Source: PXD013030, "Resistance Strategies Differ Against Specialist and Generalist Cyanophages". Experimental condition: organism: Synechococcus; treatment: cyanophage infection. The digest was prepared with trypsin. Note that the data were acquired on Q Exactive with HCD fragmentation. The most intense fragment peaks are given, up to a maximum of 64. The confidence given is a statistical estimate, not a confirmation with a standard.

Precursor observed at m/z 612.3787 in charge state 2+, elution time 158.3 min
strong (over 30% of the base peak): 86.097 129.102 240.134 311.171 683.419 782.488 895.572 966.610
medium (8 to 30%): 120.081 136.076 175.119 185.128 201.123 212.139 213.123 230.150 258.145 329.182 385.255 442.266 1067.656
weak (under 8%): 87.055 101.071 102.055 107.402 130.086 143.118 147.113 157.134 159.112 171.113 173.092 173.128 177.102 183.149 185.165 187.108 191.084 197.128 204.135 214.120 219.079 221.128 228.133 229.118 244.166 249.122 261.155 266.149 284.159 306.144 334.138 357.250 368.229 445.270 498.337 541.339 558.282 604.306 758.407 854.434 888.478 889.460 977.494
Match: [Carbamidomethyl]-VTALVANLPIR
Estimated confidence: 85%
Modified residues: carbamidomethylation on the N-terminus
Calculated mass: 1222.7398 Da
Precursor error: +2.5 ppm
Matched intensity: 76%
Bond coverage: 8 of 10
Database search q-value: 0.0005
Measured neutral mass: 1222.743 Da
Identified fragments: {"y1 +R": 175.119, "y3 +PI": 385.255, "y4 +L": 498.337, "y6 +AN": 683.419, "y7 +V": 782.488, "y8 +L": 895.572, "y9 +A": 966.610, "y10 +T": 1067.656, "b2 +[Carbamidomethyl]-VT": 258.145, "b3 +A": 329.182, "b4 +L": 442.266, "b5 +V": 541.339, "y3-NH3": 368.229, "b2-H2O": 240.134, "b3-H2O": 311.171, "a1": 129.102, "a2": 230.150, "VA-CO internal": 143.118, "AL-CO internal": 157.134, "VA internal": 171.113, "TA internal": 173.092, "AL internal": 185.128, "NL internal": 228.133, "L/I immonium": 86.097, "N immonium": 87.055}